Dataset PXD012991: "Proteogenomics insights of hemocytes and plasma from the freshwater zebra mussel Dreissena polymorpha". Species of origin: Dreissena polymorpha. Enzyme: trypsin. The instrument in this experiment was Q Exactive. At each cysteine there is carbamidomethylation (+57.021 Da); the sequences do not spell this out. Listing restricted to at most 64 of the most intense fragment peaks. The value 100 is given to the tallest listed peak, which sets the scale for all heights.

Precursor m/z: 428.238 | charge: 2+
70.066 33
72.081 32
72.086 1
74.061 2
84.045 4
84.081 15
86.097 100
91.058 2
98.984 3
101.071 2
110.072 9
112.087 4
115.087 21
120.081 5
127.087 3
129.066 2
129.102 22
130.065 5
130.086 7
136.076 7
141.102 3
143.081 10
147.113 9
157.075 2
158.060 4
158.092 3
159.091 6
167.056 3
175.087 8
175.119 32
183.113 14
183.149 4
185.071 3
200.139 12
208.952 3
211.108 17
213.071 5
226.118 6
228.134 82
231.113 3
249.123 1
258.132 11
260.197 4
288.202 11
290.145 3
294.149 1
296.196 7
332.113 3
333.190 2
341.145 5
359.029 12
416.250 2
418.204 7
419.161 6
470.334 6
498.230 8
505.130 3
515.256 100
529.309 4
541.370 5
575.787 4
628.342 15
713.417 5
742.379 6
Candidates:
#1 LNIPQDR | near certain, 99%
Modified residues: none
Elemental formula: C36H62N12O12
Theoretical neutral mass: 854.4610 Da
Explained intensity: 61%
Cleavages seen: 6 of 6
Neutral mass: 854.461 Da
Stretches of unproven order: none
Fragment matches: 70.066 P immonium, 84.045 Q-NH3 immonium, 86.097 L/I immonium, 101.071 Q immonium, 112.087 R-NH3 immonium, 158.092 y(1)-NH3, 175.119 y(1), 200.139 a(2), 211.108 b(2)-NH3, 226.118 int(PQ), 228.134 b(2), 258.132 y(4) 2+, 290.145 y(2), 341.145 int(PQD), 418.204 y(3), 498.230 y(4)-NH3, 515.256 y(4), 628.342 y(5), 742.379 y(6)